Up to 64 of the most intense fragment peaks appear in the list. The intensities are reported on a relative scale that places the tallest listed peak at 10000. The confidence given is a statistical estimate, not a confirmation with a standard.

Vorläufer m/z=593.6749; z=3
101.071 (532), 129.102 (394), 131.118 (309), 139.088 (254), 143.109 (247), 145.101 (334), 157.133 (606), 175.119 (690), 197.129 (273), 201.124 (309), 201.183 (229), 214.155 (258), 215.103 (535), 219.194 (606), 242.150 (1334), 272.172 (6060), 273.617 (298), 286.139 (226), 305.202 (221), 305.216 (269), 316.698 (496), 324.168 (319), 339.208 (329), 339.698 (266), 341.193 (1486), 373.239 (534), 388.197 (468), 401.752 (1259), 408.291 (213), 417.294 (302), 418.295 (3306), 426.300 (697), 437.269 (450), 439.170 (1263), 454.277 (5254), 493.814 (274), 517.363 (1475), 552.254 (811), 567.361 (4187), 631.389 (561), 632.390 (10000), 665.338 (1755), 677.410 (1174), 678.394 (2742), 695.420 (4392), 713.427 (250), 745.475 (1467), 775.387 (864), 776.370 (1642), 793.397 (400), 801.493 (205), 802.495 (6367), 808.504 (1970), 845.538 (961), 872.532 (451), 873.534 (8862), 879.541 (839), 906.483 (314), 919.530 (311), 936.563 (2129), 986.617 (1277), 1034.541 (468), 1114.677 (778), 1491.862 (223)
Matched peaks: {"y1": 175.119, "y2": 272.172, "y3": 439.170, "y4": 552.254, "y5": 665.338, "y6": 793.397, "y7": 906.483, "y9": 1034.541, "b1": 418.295, "b2": 517.363, "b3": 632.390, "b4": 745.475, "b5": 802.495, "b6": 873.534, "b7": 986.617, "b8": 1114.677, "y3-H3PO4": 341.193, "y4-H3PO4": 454.277, "y5-H3PO4": 567.361, "y5-H2O++": 324.168, "y6-H3PO4": 695.420, "y6-H2O": 775.387, "y6-NH3": 776.370, "y6-H2O++": 388.197, "y7-H3PO4": 808.504, "y8-H3PO4": 879.541, "y9-H3PO4": 936.563, "a6": 845.538, "int IQ-CO": 214.155, "int VD": 215.103, "int IQ": 242.150, "int DIG": 286.139, "immonium Q": 101.071, "tag ion": 305.216}
Rank 1: (+304.21)-LVDIGAIQLLS(+79.97)PR (confidence 0.99)
Modified residues: an iTRAQ 8-plex tag on the N-terminus and phosphorylation on S11; Elemental formula: C70[13C]7H136N20[15N]O24P; Precursor error: +1.1 ppm; Share of listed intensity explained: 83%; Cleavages seen: 12 of 12; Observed mass: 1778.003 Da; Residues whose order the peaks leave open: none

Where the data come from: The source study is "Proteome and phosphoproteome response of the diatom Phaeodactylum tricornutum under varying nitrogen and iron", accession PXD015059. Sample: Phaeodactylum tricornutum. Instrument of acquisition: LTQ Orbitrap Velos.